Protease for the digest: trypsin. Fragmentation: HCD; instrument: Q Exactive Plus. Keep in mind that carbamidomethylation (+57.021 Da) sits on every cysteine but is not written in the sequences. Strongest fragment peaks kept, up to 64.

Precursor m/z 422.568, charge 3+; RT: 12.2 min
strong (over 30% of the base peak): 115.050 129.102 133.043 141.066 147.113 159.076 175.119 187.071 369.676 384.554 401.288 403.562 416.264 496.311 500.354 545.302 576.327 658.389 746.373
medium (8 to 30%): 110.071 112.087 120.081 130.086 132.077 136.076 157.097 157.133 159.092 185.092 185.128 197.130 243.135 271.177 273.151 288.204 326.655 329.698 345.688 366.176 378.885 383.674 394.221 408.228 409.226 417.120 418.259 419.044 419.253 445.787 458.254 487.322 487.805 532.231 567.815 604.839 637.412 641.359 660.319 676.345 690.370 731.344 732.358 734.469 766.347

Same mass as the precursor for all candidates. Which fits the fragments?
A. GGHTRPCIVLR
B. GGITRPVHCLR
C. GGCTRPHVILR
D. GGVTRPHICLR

Answer: C
Matching the b and y ions to the spectrum gives 8 for A, 5 for B, 14 for C and 5 for D.

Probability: 99%
Fragment matches: {"y1": 175.119, "y2": 288.204, "y3": 401.288, "y4": 500.354, "y5": 637.412, "y6": 734.469, "y7++": 445.787, "y8++": 496.311, "y9++": 576.327, "y9+++": 384.554, "y10++": 604.839, "y10+++": 403.562, "b2": 115.050, "b5": 532.231, "b7": 766.347, "b7++": 383.674, "y2-NH3": 271.177, "y8-NH3++": 487.805, "y9-NH3++": 567.815, "H immonium": 110.071, "R-NH3 immonium": 112.087, "C(cam) immonium": 133.043}